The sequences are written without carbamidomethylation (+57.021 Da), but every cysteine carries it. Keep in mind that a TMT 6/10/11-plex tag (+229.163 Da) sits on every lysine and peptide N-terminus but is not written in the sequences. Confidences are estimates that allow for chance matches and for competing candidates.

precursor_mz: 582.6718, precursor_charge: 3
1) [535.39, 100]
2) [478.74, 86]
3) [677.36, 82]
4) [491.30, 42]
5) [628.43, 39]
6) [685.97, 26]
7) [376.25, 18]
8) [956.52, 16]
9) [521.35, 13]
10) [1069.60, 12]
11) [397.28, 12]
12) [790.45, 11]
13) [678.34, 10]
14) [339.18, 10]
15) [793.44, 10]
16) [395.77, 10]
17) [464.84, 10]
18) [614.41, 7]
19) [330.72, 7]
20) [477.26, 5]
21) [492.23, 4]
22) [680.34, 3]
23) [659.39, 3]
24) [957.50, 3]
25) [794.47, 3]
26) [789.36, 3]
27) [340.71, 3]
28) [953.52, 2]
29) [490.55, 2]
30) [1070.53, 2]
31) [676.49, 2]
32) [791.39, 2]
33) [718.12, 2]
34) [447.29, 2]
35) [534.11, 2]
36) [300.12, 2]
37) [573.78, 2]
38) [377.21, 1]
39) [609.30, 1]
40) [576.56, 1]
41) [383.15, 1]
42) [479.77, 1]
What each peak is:
376.25  y1
491.30  y2
677.36  y3
790.45  y4
395.77  y4^2
953.52  y5
477.26  y5^2
609.30  b3
680.34  b4
340.71  b4^2
793.44  b5
397.28  b5^2
956.52  b6
478.74  b6^2
1069.60  b7
535.39  b7^2
628.43  b8^2
685.97  b9^2
659.39  y3-H2O
339.18  a1 or y3^2
377.21  y1 isotope
492.23  y2 isotope
678.34  y3 isotope
791.39  y4 isotope
794.47  b5 isotope
957.50  b6 isotope
1070.53  b7 isotope
Plausible peptides:
* HEIALYIWDK | 99%
Molecular formula: C78[13C]8H130N16[15N]2O20; Calculated monoisotopic mass: 1744.9918 Da; Precursor error: +1.0 ppm; Share of listed intensity explained: 90%; Cleavages seen: 7 of 9; Protein match: Beta-1,3-glucosyltransferase (B3GLCT, Q6Y288); Species: Homo sapiens; Precursor neutral mass: 1744.994 Da; Stretches of unproven order: H1-I3

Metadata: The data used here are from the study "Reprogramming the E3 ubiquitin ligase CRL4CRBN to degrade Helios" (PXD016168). The specimen is from Homo sapiens. Sample conditions: run type: fraction series; strain: Jurkat; material: cells; health: T-cell acute lymphoblastic leukemia cell line; time: 4 hours; tmt channels: vehicle (DMSO) x3, ALV1 1 µM, ALV2 1 µM; fraction: 4. The protease here was trypsin. Tandem mass spectra were obtained on Orbitrap Fusion Lumos by means of CID fragmentation. Fragment m/z values are accurate only to about 0.5.